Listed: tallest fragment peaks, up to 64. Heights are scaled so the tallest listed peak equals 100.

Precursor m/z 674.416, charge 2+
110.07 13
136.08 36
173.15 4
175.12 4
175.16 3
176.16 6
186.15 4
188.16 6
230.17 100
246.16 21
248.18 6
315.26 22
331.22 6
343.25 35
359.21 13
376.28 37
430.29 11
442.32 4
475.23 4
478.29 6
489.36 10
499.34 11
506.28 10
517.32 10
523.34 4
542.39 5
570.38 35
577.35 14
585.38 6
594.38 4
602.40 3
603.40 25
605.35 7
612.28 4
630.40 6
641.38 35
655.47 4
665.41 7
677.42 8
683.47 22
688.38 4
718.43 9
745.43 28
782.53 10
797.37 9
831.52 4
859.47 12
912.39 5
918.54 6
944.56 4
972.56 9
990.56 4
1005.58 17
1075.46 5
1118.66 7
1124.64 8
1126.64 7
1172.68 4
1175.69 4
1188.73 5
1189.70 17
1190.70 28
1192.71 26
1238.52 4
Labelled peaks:
* 230.17 = intact tag
* 315.26 = a1
* 343.25 = b1
* 376.28 = y1
* 430.29 = b2
* 489.36 = y2
* 517.32 = b3
* 602.40 = a4
* 603.40 = y3
* 630.40 = b4
* 665.41 = p-18^2
* 718.43 = y4
* 745.43 = b5
* 831.52 = y5
* 859.47 = b6
* 918.54 = y6
* 944.56 = a7
* 972.56 = b7
* 1005.58 = y7
Proposed peptide: (tmt)-LSSLDNLK(tmt) (confidence 0.99)
Monoisotopic mass: 1346.8175 Da; Share of listed intensity explained: 44%; Bonds covered: 7 of 7; Protein match: Cytoskeleton-associated protein 4 (Ckap4, D3ZH41); Protein's organism: Rattus norvegicus; Neutral mass: 1346.817 Da

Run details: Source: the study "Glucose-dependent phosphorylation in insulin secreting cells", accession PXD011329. Material from Rattus norvegicus was analysed. Proteolysis was carried out with trypsin. Instrument: LTQ Orbitrap Elite.